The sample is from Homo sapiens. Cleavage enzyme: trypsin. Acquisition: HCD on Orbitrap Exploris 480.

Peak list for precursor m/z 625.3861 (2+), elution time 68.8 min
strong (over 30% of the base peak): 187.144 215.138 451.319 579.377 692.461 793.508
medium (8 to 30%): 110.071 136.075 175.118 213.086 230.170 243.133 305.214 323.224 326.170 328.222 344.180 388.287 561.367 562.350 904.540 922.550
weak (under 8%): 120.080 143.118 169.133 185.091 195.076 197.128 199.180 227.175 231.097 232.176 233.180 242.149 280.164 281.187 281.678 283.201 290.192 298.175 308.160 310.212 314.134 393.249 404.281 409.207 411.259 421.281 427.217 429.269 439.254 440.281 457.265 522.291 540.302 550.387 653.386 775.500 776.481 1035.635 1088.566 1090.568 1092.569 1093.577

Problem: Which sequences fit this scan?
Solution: TLLETLQK[TMTpro]
Probability: 0.99

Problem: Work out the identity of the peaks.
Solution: a2 = 187.144; b2-H2O = 197.128; int. LL-CO = 199.180; int. ET-H2O = 213.086; b2 = 215.138; int. LL = 227.175; int. ET = 231.097; int. LQ = 242.149; int. LE = 243.133; intact tag = 305.214; b3-H2O = 310.212; int. LET-H2O = 326.170; b3 = 328.222; int. LET = 344.180; a4 = 429.269; b4-H2O = 439.254; y1 = 451.319; b4 = 457.265; b5-H2O = 540.302; y2-H2O = 561.367; y2-NH3 = 562.350; y2 = 579.377; b6-H2O = 653.386; y3 = 692.461; y4-H2O = 775.500; y4-NH3 = 776.481; y4 = 793.508; y5-H2O = 904.540; y5 = 922.550; y6 = 1035.635

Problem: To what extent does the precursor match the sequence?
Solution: The error is -3.0 ppm, given a calculated m/z of 625.3880.

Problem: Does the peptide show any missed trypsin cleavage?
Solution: No missed cleavages.

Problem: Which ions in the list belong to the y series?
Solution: y1, y2, y3, y4, y5 and y6.